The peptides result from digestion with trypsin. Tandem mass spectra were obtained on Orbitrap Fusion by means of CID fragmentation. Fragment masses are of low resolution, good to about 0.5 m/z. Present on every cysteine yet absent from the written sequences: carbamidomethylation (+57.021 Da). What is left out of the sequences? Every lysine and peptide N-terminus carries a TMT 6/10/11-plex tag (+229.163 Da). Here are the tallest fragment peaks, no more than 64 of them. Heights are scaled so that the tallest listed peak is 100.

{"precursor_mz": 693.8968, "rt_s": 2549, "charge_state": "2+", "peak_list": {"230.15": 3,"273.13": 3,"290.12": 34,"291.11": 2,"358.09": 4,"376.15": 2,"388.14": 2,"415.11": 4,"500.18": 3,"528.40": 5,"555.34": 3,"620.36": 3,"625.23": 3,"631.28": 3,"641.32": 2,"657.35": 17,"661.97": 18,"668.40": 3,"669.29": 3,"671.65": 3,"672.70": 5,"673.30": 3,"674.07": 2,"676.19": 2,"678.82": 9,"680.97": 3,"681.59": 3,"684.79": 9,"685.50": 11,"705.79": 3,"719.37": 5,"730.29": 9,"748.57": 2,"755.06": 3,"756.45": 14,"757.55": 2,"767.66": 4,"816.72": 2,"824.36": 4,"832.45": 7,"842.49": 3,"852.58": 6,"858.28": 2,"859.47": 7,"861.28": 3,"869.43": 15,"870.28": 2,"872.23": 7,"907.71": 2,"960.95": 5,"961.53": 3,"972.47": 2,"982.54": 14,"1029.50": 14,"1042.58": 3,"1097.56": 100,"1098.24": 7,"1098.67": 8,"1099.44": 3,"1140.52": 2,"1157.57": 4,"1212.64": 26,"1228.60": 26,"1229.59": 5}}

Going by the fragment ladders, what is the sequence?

Precursor (2+) at m/z 693.8968: neutral mass 1385.779 Da.

y ions in order from the C-terminus, measured from water plus a proton (19.018):
y2 290.12: +271.10 = a gap, perhaps D + R
y 631.28: +341.16 = unidentified residues
y 730.29: +99.01 = V
y 859.47: +129.18 = E
y 972.47: +113.00 = L/I
y 1029.50: +57.03 = G
From the last y ion to the intact peptide (MH+): 357.29 = Q with the terminal +229.16

Take a proton (1.007) as the start and read the b series from the N-terminus:
b 528.40: +527.39 = unidentified residues
b 657.35: +128.95 = E
b 756.45: +99.10 = V
b 869.43: +112.98 = L/I
b 982.54: +113.11 = L/I
b 1097.56: +115.02 = D
b 1212.64: +115.08 = D
Whole peptide (MH+, less water) minus the last b ion: 156.14 = R

The peptide that matches is QGIEVLLDDR, with a calculated mass of 1385.772 Da. The masses do not tell L from I, so that choice is not read from the ladders.

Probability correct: 99%
Fragment annotation: 273.13 [y2-17], 290.12 [y2], 388.14 [y3-17], 528.40 [b3], 631.28 [y5], 657.35 [b4], 684.79 [p-18^2], 730.29 [y6], 756.45 [b5], 757.55 [b5+i], 842.49 [y7-17], 852.58 [b6-17], 859.47 [y7], 869.43 [b6], 870.28 [b6+i], 972.47 [y8], 982.54 [b7], 1029.50 [y9], 1097.56 [b8], 1212.64 [b9]